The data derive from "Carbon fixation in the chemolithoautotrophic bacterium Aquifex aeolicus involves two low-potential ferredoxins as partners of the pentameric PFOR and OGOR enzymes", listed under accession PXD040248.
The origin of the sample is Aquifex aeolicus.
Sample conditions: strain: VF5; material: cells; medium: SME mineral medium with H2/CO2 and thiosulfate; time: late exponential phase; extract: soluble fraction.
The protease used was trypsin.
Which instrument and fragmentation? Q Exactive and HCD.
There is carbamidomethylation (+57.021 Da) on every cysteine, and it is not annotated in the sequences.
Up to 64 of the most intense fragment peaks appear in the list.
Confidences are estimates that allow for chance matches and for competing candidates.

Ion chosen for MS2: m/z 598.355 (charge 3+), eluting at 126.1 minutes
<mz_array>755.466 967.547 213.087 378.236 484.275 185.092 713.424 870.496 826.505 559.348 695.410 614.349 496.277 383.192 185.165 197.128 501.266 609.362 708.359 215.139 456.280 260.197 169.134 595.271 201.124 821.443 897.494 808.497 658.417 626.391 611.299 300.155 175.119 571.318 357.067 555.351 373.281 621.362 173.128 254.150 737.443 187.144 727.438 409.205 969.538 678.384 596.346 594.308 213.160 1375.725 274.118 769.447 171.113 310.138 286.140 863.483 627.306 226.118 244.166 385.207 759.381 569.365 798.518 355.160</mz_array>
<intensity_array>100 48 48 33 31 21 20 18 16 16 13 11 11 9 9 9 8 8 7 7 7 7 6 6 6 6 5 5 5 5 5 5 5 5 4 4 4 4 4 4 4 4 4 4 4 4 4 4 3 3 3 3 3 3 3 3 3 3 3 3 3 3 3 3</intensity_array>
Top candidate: VLKDVASLPDPVGEIIK
Confidence: 0.99
Other contenders: none
Mods: none
Matched intensity: 79%
Cleavages seen: 12 of 16
Order not shown by the fragments: V1-L2, K3-D4, G13-E14, I16-K17
Assignments:
* 169.134 = internal-PV-CO
* 171.113 = internal-VA
* 173.128 = internal-SL-CO
* 185.092 = internal-PD-CO
* 185.165 = a2
* 187.144 = y3++
* 197.128 = internal-PV
* 201.124 = internal-SL
* 213.087 = internal-PD
* 213.160 = b2
* 254.150 = internal-PVG
* 260.197 = y2
* 286.140 = internal-DVA
* 300.155 = internal-GEI
* 310.138 = internal-PDP
* 373.281 = y3
* 378.236 = y7++
* 383.192 = internal-PVGE
* 456.280 = b4
* 484.275 = y9++
* 496.277 = internal-PVGEI
* 555.351 = b5
* 559.348 = y5
* 595.271 = internal-PDPVGE
* 609.362 = b6-NH3
* 626.391 = b6
* 658.417 = y6
* 695.410 = b7-H2O
* 713.424 = b7
* 755.466 = y7
* 808.497 = b8-H2O
* 826.505 = b8
* 870.496 = y8
* 967.547 = y9